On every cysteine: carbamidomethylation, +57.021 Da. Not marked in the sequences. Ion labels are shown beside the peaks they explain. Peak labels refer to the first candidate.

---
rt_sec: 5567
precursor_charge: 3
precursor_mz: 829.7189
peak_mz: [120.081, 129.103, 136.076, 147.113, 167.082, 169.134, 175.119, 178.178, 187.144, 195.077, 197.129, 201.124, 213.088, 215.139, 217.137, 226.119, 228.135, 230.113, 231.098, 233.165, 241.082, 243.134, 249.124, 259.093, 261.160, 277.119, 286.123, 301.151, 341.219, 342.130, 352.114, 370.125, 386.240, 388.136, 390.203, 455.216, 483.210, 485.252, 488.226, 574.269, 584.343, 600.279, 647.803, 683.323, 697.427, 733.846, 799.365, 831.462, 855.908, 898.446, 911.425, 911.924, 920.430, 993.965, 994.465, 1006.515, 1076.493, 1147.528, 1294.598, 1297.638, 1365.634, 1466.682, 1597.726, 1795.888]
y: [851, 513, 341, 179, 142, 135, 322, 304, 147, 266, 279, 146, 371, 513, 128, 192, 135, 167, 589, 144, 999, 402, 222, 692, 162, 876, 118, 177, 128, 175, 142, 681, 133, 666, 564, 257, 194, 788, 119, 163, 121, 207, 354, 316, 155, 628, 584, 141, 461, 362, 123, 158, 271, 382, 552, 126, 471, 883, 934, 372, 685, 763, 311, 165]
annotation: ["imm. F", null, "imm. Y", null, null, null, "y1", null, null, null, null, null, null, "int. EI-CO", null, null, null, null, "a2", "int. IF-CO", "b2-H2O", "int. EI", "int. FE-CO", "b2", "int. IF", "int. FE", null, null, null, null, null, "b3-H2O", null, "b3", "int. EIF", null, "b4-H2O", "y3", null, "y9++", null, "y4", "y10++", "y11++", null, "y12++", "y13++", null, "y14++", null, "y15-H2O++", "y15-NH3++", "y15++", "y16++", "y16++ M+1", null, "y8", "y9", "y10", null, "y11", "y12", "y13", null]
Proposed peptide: EEEIFELMTAFAD(-h2o)HNKDYFR
Match confidence: probable
Alternatives: none
Modifications: dehydration on D13
Chemical formula: C113H159N27O35S
Error: +5.5 ppm
Backbone bonds with an ion: 14 of 19
Observed mass: 2486.135 Da
Stretches of unproven order: D13-K16, Y18-F19

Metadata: Proteins were digested with trypsin. MS instrument: Orbitrap Fusion Lumos | fragmentation: HCD.